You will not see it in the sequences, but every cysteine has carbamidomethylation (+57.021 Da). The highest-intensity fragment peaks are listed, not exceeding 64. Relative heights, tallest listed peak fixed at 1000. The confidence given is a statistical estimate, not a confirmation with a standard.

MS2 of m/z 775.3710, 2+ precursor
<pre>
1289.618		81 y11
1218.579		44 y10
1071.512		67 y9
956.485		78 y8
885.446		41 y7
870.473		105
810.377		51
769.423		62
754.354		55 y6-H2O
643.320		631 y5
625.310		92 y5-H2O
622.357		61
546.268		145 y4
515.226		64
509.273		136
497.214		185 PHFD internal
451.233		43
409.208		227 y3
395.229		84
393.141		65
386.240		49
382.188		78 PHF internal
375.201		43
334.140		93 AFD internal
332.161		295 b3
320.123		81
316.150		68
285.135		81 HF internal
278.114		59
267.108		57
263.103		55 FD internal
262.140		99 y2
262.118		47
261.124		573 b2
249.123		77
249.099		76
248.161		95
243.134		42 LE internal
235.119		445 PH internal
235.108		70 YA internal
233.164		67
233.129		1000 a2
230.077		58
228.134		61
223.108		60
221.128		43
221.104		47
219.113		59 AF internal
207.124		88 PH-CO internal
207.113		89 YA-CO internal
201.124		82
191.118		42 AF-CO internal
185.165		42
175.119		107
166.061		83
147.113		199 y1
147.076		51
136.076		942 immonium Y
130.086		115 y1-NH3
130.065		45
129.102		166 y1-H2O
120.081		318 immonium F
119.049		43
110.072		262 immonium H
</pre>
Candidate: PYAFDALEPHFDK - very strong
Mods: none | Calculated monoisotopic mass: 1548.7249 Da | Precursor mass error: +1.6 ppm | Bonds covered: 10 of 12 | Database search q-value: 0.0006 | Source protein: Superoxide dismutase [Mn/Fe] 1 (sodA, P0A0J1) | Location: 9-21 | Residues the ladder does not order: P1-Y2, L7-E8

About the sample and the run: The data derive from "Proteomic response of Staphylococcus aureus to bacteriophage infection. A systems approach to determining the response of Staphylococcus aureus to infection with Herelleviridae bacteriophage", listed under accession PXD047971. This one is from Staphylococcus aureus. Sample conditions: strain: SA191REV (sequence type 239); material: cells; medium: LB. Protein digestion was performed with trypsin. Tandem mass spectra were obtained on Q Exactive HF.